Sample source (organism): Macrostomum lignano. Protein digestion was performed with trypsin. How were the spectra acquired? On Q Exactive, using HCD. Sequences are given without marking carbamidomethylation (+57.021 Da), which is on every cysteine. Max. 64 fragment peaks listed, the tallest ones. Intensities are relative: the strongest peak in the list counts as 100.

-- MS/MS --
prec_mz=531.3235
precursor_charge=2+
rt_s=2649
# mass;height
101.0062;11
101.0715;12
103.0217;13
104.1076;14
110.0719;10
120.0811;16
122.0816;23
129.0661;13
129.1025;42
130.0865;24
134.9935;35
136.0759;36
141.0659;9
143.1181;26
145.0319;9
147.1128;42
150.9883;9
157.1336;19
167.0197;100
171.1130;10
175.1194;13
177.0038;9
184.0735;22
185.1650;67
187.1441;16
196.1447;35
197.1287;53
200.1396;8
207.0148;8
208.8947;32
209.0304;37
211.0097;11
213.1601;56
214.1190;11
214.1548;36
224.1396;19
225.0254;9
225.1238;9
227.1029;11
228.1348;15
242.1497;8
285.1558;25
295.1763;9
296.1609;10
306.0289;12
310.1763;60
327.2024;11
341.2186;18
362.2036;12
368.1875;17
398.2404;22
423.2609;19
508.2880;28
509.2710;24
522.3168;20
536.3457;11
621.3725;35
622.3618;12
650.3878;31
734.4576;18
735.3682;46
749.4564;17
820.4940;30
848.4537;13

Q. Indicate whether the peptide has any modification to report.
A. Modifications to report: none.

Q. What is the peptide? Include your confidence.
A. QLAVNLLYK
Confidence: very high

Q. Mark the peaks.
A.
m/z 101.0715: a1
m/z 129.1025: y1-H2O
m/z 130.0865: y1-NH3
m/z 136.0759: imm Y
m/z 147.1128: y1
m/z 214.1548: a2
m/z 224.1396: b2-H2O
m/z 225.1238: b2-NH3
m/z 242.1497: b2
m/z 285.1558: int(AVN)
m/z 295.1763: b3-H2O
m/z 296.1609: b3-NH3
m/z 310.1763: y2
m/z 327.2024: int(VNL)
m/z 341.2186: int(NLL)
m/z 398.2404: int(LAVN)
m/z 423.2609: y3
m/z 508.2880: b5-H2O
m/z 509.2710: b5-NH3
m/z 522.3168: prec-H2O(2+)
m/z 536.3457: y4
m/z 621.3725: b6-H2O
m/z 622.3618: b6-NH3
m/z 650.3878: y5
m/z 734.4576: b7-H2O
m/z 749.4564: y6
m/z 820.4940: y7

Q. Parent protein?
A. FAD-binding PCMH-type domain-containing protein (A0A1I8HM24), residues 551 to 559; number of other genes with the same peptide: 12.